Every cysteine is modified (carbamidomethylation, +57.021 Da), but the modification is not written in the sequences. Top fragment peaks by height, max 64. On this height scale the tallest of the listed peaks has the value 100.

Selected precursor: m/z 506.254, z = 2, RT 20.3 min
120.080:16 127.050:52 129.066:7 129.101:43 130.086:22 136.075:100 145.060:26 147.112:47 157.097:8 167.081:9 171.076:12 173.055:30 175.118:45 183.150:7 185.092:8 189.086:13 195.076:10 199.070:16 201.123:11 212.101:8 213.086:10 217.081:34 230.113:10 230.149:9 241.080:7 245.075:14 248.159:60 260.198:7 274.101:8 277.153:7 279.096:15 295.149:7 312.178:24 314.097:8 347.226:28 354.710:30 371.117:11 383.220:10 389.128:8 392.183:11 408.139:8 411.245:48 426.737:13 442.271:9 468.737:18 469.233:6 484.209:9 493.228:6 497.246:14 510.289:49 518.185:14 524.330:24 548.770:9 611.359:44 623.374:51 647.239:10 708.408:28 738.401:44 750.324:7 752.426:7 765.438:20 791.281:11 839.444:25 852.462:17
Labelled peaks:
147.112 y_1
248.159 y_2
347.226 y_3
510.289 y_4
623.374 y_5
738.401 y_6
839.444 y_7
173.055 b_2
274.101 b_3
389.128 b_4
129.101 y_1-H2O
130.086 y_1-NH3
230.149 y_2-H2O
468.737 y_8-H2O(2+)
371.117 b_4-H2O
145.060 a_2
497.246 precursor-H2O(2+)
189.086 int DT-CO
199.070 int DT-H2O
201.123 int VT
217.081 int DT
277.153 int IY
493.228 int TDIY
136.075 Y immonium
Rank 1: GDTDIYVTK
Certainty: 99%
Modifications: none | Molecular formula: C44H70N10O17 | Matched intensity: 52% | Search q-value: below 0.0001 | Protein: Disks large homolog 1 (dlg-1, G5ECY0) | Protein's organism: Caenorhabditis elegans | Order not fixed by the main ion series: G1-D2

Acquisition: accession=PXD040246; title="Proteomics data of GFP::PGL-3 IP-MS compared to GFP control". The sample derives from Caenorhabditis elegans. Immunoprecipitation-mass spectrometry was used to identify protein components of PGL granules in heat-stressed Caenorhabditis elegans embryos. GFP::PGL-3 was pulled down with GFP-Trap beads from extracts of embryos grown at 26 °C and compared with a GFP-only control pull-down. Digested with trypsin. Precursors were fragmented using HCD; instrument: Orbitrap Exploris 480.